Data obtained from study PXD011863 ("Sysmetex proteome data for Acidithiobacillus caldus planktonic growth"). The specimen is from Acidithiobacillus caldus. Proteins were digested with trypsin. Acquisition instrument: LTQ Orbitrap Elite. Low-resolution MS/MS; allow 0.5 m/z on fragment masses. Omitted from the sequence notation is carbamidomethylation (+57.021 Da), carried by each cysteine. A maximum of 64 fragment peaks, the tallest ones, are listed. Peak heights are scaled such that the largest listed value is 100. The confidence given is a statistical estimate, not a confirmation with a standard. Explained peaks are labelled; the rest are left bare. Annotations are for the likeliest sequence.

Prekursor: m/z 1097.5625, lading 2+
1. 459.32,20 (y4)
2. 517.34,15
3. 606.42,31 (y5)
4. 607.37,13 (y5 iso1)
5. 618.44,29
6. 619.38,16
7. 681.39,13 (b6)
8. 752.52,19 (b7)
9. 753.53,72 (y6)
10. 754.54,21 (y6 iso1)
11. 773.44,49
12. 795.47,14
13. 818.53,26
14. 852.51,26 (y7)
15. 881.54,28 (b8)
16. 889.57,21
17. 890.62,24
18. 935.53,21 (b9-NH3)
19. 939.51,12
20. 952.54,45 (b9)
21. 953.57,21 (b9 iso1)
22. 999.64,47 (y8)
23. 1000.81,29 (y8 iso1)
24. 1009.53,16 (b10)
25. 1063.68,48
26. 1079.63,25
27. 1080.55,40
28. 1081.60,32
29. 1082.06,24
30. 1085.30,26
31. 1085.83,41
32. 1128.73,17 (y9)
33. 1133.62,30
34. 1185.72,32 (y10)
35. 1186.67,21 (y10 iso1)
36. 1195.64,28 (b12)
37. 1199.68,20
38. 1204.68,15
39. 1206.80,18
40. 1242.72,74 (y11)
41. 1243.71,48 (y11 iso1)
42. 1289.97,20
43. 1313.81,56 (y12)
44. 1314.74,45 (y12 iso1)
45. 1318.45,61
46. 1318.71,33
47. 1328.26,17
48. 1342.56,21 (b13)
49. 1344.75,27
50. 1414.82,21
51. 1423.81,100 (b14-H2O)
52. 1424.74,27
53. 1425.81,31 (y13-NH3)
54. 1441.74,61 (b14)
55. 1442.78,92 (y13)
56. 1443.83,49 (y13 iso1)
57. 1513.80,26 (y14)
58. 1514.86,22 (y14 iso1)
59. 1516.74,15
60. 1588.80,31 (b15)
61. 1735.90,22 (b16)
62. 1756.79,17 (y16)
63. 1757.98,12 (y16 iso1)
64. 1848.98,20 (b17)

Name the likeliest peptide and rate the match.
#1 NPLLDQAEAGGEFVFFIQKA (0.99)

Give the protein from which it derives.
Preprotein translocase subunit TatC (BAE27_00980, A0A1E7YRG2), residues 57 to 76.

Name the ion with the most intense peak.
Assignment for m/z 1423.81: b14-H2O, i.e. the first 14 residues (NPLLDQAEAGGEFV), charge 1+ after loss of water.

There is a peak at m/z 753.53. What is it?
For m/z 753.53, the assignment is y6: the last 6 residues (FFIQKA), charge 1+.

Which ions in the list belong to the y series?
y4, y5, y6, y7, y8, y9, y10, y11, y12, y13, y14 and y16.